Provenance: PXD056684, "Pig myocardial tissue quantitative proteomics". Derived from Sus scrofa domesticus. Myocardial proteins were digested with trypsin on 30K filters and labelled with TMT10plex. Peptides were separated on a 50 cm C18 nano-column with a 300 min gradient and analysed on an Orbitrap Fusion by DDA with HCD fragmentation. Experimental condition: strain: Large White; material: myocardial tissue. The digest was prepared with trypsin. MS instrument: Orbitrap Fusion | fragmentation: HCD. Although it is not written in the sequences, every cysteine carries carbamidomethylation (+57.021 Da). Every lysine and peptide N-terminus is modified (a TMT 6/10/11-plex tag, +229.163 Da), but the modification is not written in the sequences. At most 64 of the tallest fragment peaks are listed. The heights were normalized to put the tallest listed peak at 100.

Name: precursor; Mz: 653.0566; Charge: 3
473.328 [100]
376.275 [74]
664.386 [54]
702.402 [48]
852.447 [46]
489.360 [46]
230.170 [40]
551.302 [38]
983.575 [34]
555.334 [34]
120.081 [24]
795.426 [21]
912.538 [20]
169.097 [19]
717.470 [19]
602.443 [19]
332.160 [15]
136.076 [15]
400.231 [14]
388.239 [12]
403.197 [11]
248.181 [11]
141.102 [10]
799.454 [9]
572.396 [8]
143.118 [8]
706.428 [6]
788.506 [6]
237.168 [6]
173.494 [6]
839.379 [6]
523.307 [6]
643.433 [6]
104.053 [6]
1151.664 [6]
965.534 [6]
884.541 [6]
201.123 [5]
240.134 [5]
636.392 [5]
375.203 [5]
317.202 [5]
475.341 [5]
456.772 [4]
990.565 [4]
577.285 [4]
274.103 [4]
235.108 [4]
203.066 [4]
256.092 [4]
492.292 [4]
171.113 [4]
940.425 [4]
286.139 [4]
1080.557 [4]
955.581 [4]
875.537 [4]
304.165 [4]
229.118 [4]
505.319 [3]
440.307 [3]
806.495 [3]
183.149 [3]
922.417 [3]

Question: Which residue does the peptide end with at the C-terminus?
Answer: Lysine (K).

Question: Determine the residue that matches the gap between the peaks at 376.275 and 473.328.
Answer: Here the gap is 97.053, a match for proline (P) with its residue mass of 97.053.

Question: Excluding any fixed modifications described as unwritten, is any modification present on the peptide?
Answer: No modifications to list.

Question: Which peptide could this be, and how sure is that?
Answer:
1) PIDFPIAPAYAVPK [very strong]

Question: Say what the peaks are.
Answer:
mz,ion
376.275,y1
473.328,y2
237.168,y2(2+)
572.396,y3
643.433,y4
806.495,y5
440.307,b2
555.334,b3
702.402,b4
799.454,b5
912.538,b6
983.575,b7
1151.664,b9
884.541,a6
955.581,a7
141.102,int AP-28
143.118,int AV-28
169.097,int AP
171.113,int AV
201.123,int ID-28
229.118,int ID
235.108,int AY
240.134,int APA
332.160,int PAY
403.197,int APAY
120.081,immonium F
136.076,immonium Y
230.170,intact tag

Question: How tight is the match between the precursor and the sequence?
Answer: The expected m/z is 653.0569, making the error -0.5 ppm.